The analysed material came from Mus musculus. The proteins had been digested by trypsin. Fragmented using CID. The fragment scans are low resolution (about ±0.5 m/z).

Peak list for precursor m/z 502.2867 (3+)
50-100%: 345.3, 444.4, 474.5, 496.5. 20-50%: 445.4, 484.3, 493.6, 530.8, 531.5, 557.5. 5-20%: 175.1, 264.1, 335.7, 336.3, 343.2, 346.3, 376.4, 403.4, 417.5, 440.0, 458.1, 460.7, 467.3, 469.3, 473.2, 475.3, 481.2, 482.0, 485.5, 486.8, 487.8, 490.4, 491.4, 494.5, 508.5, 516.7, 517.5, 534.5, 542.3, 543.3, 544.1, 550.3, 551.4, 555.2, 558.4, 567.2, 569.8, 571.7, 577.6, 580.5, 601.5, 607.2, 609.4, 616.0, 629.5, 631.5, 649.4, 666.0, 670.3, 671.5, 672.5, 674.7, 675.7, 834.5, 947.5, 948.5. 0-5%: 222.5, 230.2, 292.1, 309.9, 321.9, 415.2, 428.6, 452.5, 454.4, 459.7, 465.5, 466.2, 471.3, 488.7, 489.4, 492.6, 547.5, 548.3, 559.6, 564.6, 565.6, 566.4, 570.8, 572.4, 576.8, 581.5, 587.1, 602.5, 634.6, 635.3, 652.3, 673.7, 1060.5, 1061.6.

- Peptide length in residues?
  Residue count: 11.

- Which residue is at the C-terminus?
  K (lysine).

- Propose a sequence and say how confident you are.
  RMGVNLTRSNK(+229.16) - 0.90

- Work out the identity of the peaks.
  336.3 b6(2+), 345.3 b3, 376.4 y1, 444.4 b4, 445.4 b4 iso1, 474.5 y6(2+), 490.4 y2, 496.5 precursor-18(3+), 508.5 b9(2+), 531.5 y7(2+), 565.6 b10(2+), 577.6 y3, 609.4 y9(2+), 671.5 b6, 672.5 b6 iso1, 834.5 y5

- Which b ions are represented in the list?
  b3, b4, b6, b9 and b10.

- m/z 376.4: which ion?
  The peak at m/z 376.4 is y1: the last residue (K), charge 1+.